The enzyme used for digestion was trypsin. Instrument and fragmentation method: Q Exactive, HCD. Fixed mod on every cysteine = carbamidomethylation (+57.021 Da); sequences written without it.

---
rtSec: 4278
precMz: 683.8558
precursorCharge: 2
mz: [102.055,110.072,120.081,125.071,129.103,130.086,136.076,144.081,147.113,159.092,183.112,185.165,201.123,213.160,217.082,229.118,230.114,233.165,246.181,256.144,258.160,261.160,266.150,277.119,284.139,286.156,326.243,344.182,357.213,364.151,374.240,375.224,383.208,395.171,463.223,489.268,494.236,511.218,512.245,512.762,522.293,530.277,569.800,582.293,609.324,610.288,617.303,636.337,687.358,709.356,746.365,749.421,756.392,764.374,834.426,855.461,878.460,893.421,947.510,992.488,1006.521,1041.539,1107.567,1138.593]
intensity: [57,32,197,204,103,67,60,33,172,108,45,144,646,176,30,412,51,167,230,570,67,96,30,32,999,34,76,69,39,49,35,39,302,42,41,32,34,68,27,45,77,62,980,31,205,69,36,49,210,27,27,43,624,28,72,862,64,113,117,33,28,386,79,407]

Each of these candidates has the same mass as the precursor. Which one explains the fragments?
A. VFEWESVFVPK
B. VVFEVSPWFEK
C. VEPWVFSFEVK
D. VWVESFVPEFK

Best fit: C

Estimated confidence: confident
Fragment annotation: 102.055 = E immonium, 120.081 = F immonium, 129.103 = y1-H2O, 130.086 = y1-NH3, 147.113 = y1, 159.092 = W immonium, 201.123 = a2, 229.118 = b2, 246.181 = y2, 256.144 = PW-CO internal, 258.160 = WV-CO internal, 277.119 = FE internal, 284.139 = PW internal, 286.156 = WV internal, 357.213 = y3-H2O, 364.151 = SFE internal, 375.224 = y3, 383.208 = PWV internal, 494.236 = b4-H2O, 511.218 = FSFE internal, 512.245 = b4, 512.762 = y8-NH3++, 522.293 = y4, 530.277 = PWVF internal, 569.800 = y9++, 609.324 = y5, 756.392 = y6, 764.374 = PWVFSF internal, 855.461 = y7, 992.488 = b8, 1041.539 = y8, 1138.593 = y9